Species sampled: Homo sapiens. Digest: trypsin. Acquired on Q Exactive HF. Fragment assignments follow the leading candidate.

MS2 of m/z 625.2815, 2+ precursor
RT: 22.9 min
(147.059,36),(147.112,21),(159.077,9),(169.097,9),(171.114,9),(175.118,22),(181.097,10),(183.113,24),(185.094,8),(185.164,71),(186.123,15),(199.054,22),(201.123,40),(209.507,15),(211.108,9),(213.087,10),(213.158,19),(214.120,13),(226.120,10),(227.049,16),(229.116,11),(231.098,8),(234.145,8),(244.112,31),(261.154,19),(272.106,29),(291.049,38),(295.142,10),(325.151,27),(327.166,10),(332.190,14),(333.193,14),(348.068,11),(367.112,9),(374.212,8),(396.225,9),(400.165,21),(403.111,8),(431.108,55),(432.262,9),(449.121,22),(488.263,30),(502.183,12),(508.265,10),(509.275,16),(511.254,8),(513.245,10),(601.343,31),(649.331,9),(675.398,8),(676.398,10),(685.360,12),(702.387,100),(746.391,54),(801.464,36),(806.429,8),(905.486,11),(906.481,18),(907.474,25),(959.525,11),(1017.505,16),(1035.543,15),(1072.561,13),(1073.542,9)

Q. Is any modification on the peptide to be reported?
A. Yes, the peptide bears cyclised carbamidomethylation on C1 and oxidation on M2.

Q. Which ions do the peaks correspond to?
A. 175.12 -> y1 +R | 374.21 -> y3 +QA | 488.26 -> y4 +N | 601.34 -> y5 +L | 702.39 -> y6 +T | 801.46 -> y7 +V | 959.53 -> y9 +GT | 291.05 -> b2 +C[+39.9949]M[+15.9949] | 348.07 -> b3 +G | 449.12 -> b4 +T | 685.36 -> y6-17 | 227.05 -> b2-64 | 431.11 -> b4-18

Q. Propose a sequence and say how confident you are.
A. C[+39.9949]M[+15.9949]GTVTLNQAR (90%)

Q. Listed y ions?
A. y1, y3, y4, y5, y6, y7 and y9.

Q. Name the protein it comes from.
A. Cathelicidin antimicrobial peptide (CAMP, P49913), residues 108 to 118.

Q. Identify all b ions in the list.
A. b2, b3 and b4.